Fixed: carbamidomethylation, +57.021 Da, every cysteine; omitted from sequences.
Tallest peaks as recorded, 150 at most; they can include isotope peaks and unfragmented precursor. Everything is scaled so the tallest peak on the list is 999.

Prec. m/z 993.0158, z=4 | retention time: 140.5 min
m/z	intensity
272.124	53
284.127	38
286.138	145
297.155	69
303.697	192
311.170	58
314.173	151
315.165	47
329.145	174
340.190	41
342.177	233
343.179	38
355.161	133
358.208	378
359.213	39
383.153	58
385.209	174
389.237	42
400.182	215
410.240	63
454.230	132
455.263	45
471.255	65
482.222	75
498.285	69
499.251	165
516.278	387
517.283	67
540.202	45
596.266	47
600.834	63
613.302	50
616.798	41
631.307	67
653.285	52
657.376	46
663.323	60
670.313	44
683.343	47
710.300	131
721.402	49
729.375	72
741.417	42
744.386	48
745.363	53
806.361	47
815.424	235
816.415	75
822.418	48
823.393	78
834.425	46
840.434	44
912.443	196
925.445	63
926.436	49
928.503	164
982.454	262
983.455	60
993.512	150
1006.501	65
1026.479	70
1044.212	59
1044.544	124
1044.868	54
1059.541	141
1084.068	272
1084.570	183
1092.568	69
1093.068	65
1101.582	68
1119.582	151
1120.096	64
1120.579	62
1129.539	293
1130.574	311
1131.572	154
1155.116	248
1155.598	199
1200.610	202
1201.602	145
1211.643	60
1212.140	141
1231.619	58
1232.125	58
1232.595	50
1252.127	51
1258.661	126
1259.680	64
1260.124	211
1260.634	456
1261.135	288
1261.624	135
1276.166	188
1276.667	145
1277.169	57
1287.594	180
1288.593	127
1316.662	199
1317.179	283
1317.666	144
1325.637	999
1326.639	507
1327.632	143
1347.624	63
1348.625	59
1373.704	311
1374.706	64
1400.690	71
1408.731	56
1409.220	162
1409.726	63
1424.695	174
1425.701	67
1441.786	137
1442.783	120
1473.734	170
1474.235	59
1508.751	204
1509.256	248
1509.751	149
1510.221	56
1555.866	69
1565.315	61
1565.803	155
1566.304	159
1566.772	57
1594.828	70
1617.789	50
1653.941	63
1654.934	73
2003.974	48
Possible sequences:
1) AVDNVNNIIAEALIGYDVRDQQAIDKAMIALDGTPNK [0.99]
PTMs: none
Elemental formula: C171H282N48O58S
Precursor error: +0.7 ppm
Bonds covered: 21 of 36
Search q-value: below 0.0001
Residues whose order the peaks leave open: A1-D3, N7-I8, A10-E11, A12-L13, Y16-D17, V18-I24, G33-T34, P35-K37
Peak identities: 358.208: y3, 516.278: y5, 631.307: y6, 744.386: y7, 815.424: y8, 928.503: y9, 1059.541: y10, 1130.574: y11, 1258.661: y12, 1373.704: y13, 1092.568: y20++, 1231.619: y22++, 1260.124: y23++, 1316.662: y24++, 1408.731: y26++, 1508.751: y28++, 1565.315: y29++, 1119.582: y31+++, 286.138: b3, 400.182: b4, 499.251: b5, 613.302: b6, 840.434: b8, 834.425: y16-H2O++, 1084.068: y20-NH3++, 383.153: b4-NH3, 482.222: b5-NH3, 596.266: b6-NH3, 710.300: b7-NH3, 822.418: b8-H2O, 823.393: b8-NH3, 471.255: a5, 272.124: int AEA, 314.173: int IAE, 315.165: int DKA, 329.145: int VDN, 342.177: int NNI, 385.209: int IAEA, 455.263: int NNII, 343.179: int NNI 13C, 359.213: y3 13C, 517.283: y5 13C, 1084.570: y20-NH3++ 13C, 1093.068: y20++ 13C, 1131.572: y11 13C, 1232.125: y22++ 13C, 1260.634: y23++ 13C, 1261.135: y23++ 13C2, 1374.706: y13 13C, 1509.256: y28++ 13C, 1509.751: y28++ 13C2, 1565.803: y29++ 13C, 1566.304: y29++ 13C2

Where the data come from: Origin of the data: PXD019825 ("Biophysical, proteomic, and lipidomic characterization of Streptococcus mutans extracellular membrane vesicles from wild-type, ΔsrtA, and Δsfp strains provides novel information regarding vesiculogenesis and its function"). Organism: Streptococcus mutans serotype C. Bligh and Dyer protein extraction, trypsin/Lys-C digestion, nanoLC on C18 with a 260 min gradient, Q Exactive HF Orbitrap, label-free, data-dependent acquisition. Conditions of this sample: material: cytoplasmic membrane; medium: Terleckyj defined medium; genotype: sfp deletion. The digest was prepared with trypsin. MS used: Q Exactive HF.